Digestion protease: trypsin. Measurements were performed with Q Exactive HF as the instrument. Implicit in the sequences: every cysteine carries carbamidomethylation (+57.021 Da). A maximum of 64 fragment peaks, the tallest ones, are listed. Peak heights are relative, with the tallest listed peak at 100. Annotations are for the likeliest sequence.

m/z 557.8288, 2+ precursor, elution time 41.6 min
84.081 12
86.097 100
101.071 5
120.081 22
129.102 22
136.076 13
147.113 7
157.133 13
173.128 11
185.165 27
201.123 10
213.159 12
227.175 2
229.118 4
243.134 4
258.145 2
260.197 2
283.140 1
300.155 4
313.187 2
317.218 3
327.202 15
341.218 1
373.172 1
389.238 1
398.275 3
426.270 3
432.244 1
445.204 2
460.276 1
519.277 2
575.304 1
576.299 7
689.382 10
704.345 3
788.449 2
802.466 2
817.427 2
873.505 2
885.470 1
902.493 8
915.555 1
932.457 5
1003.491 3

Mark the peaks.
260.20 -> y2+ +KL, 317.22 -> y3+ +G, 432.24 -> y4+ +D, 519.28 -> y5+ +S, 576.30 -> y6+ +G, 689.38 -> y7+ +L, 788.45 -> y8+ +V, 902.49 -> y9+ +N, 213.16 -> b2+ +IV, 327.20 -> b3+ +N, 426.27 -> b4+ +V, 885.47 -> y9-NH3+, 185.17 -> a2+, 398.28 -> a4+, 258.15 -> int LGS, 313.19 -> int VNV, 373.17 -> int LGSD, 84.08 -> imm K-NH3, 86.10 -> imm L/I

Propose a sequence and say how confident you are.
IVNVLGSDGKL, 99%

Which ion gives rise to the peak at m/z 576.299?
The peak at m/z 576.299 is y6+: the last 6 residues (GSDGKL), charge 1+.

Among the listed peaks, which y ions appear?
y2, y3, y4, y5, y6, y7, y8 and y9.